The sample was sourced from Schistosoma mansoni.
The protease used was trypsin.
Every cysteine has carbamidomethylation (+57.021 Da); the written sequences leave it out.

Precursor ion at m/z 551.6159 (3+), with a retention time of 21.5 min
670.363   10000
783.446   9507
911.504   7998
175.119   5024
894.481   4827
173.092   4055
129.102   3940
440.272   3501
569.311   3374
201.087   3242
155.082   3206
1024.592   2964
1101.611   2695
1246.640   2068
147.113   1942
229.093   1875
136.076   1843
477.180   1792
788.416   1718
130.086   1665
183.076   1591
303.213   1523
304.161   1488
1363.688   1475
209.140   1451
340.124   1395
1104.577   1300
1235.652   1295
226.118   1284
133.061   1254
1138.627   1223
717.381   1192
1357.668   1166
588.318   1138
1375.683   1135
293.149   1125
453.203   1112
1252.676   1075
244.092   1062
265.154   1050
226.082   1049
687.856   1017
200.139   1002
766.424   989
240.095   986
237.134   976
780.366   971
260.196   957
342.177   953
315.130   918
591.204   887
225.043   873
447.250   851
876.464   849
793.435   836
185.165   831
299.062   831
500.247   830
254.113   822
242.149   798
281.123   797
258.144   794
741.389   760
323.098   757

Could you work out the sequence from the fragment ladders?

Taking the precursor at m/z 551.6159 with its charge of 3+, we get a neutral mass of 1651.826 Da.

y-ion ladder, read starting at the C-terminus, from H2O plus a proton (19.018):
y1 175.119: +156.101 = R
y2 303.213: +128.094 = K
y3 440.272: +137.059 = H
y4 569.311: +129.039 = E
y5 670.363: +101.052 = T
y6 783.446: +113.083 = L/I
y7 911.504: +128.058 = Q
y8 1024.592: +113.088 = L/I
y9 1138.627: +114.035 = N
y10 1252.676: +114.049 = N
The gap from the last y ion to the whole peptide (MH+) is 400.16, which corresponds to unidentified residues

Together the steps give <400.16>NNLQLTEHKR, with each open stretch written as its mass. Any L could be I.

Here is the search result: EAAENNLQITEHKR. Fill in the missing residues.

- EAAE: calculated 400.159, observed 400.16
The whole peptide comes to 1651.828 Da, against 1651.826 measured.

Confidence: almost certain
Assignments:
a2 173.092
y1 175.119
b2-H2O 183.076
b2 201.087
int. EN-H2O 226.082
int. NN 229.093
int. LQ 242.149
int. EN 244.092
b3-H2O 254.113
y2 303.213
int. AEN 315.130
int. NNL 342.177
y3 440.272
y7-H2O²⁺ 447.250
y4 569.311
y5 670.363
y6-NH3 766.424
y6 783.446
y7-NH3 894.481
y7 911.504
y8 1024.592
y9 1138.627
y10-NH3 1235.652
y10 1252.676